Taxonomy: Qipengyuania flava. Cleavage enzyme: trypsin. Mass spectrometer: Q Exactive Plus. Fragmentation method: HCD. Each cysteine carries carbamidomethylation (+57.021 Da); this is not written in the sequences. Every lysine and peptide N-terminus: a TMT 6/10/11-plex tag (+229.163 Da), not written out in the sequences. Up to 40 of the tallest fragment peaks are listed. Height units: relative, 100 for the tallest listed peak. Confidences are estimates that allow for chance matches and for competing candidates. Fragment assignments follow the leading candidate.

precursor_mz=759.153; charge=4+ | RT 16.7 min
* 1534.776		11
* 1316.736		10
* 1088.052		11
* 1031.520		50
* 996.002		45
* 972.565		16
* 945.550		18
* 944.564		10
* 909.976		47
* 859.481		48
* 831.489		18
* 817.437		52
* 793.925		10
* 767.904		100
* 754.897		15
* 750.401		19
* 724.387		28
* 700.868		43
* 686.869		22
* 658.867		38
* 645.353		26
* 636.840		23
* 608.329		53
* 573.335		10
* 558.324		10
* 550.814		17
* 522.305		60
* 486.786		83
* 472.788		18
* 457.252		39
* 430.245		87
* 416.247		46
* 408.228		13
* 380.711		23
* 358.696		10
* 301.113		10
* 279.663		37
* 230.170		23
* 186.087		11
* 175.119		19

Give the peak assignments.
175.119 = y1 | 457.252 = y4 | 945.550 = y6 | 573.335 = y8^2 | 1316.736 = y10 | 658.867 = y10^2 | 724.387 = y11^2 | 767.904 = y12^2 | 817.437 = y13^2 | 909.976 = y15^2 | 996.002 = y17^2 | 1031.520 = y18^2 | 1088.052 = y19^2 | 558.324 = b3 | 279.663 = b3^2 | 380.711 = b5^2 | 859.481 = b6 | 430.245 = b6^2 | 972.565 = b7 | 486.786 = b7^2 | 522.305 = b8^2 | 550.814 = b9^2 | 608.329 = b10^2 | 636.840 = b11^2 | 700.868 = b12^2 | 750.401 = b13^2 | 793.925 = b14^2 | 831.489 = a6 | 944.564 = a7 | 754.897 = precursor-17^4 | 186.087 = internal GQ | 301.113 = internal DGQ | 230.170 = whole tag

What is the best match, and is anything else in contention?
RGDTTVIAGDGQVSMGNTVMKPNAR
How sure: 99%

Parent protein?
ATP-dependent protease subunit HslV (hslV, A0A3T1CL36), residues 23 to 47.

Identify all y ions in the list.
y1, y4, y6, y8, y10, y11, y12, y13, y15, y17, y18 and y19.